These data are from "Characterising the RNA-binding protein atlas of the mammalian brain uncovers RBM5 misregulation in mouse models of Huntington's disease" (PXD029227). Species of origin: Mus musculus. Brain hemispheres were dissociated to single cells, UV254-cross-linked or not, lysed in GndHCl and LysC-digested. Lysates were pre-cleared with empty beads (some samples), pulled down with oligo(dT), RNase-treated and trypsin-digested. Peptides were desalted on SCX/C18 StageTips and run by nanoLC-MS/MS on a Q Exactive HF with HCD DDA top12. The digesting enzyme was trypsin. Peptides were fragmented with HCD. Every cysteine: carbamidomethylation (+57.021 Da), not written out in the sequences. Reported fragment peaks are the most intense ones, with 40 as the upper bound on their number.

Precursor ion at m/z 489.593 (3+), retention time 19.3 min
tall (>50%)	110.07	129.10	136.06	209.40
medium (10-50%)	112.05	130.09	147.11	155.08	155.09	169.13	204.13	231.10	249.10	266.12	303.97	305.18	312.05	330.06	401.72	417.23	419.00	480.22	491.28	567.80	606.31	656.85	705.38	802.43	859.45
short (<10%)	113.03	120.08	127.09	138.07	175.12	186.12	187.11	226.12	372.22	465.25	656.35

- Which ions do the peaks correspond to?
  147.11 -> y1+, 204.13 -> y2+, 305.18 -> y3+, 491.28 -> y5+, 606.31 -> y6+, 705.38 -> y7+, 802.43 -> y8+, 401.72 -> y8++, 859.45 -> y9+, 266.12 -> b2+, 480.22 -> b4+, 129.10 -> y1-H2O+, 130.09 -> y1-NH3+, 186.12 -> y2-H2O+, 187.11 -> y2-NH3+, 656.35 -> y13-H2O++, 249.10 -> b2-NH3+, 127.09 -> GP-CO internal, 155.08 -> GP internal, 110.07 -> imm. H, 656.85 -> y13-H2O++ isotope

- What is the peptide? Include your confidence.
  {"HQVDKGPVDSVTGK": "99%"}

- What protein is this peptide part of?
  Plexin-B1 (Plxnb1, Q8CJH3), residues 1700 to 1713.

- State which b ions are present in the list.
  b2 and b4.

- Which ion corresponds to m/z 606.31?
  Peak m/z 606.31 -> y6+: the last 6 residues (DSVTGK), charge 1+.